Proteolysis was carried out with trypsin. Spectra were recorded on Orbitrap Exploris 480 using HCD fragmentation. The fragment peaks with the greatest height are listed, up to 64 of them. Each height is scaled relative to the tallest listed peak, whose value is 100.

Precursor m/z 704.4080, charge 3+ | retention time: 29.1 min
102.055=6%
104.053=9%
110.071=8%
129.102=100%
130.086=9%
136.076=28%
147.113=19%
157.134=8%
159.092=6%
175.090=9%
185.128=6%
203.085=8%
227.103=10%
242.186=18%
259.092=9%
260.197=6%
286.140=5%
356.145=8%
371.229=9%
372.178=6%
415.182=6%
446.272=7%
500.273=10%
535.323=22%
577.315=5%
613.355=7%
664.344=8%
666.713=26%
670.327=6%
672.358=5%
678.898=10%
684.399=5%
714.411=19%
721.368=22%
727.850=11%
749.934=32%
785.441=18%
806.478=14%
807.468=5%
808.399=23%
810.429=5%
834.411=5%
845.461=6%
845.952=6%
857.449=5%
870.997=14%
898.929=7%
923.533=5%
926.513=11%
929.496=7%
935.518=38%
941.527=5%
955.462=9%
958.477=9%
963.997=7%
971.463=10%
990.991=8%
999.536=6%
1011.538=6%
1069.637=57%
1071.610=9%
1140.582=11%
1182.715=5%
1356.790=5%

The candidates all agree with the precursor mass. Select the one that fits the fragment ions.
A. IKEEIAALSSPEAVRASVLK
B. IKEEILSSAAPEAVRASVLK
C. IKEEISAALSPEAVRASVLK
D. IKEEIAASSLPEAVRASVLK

IKEEIAASSLPEAVRASVLK, candidate D. Ion types: b and y; matched: 17 for A, 13 for B, 13 for C and 19 for D.

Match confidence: confident
Identified fragments:
* 129.102 = y1-H2O
* 1069.637 = y10
* 935.518 = y18^2
* 749.934 = y15^2
* 666.713 = y19^3
* 535.323 = y10^2
* 147.113 = y1
* 714.411 = y14^2
* 242.186 = b2
* 806.478 = y16^2
* 870.997 = y17^2
* 926.513 = b18^2
* 678.898 = y13^2
* 500.273 = b4
* 371.229 = b3
* 130.086 = y1-NH3
* 613.355 = b5
* 929.496 = b9
* 260.197 = y2
* 372.178 = int EEI
* 102.055 = E immonium
* 1356.790 = y13
* 684.399 = b6
* 1182.715 = y11
Another precursor seems to contribute: KVSVEELPEEYSGSMTLGR [z=3] - y4 446.272, y5 577.315, y6 664.344, b6 672.358, y7 721.368, b7 785.441, y8 808.399, y9 971.463, b9 1011.538, b10 1140.582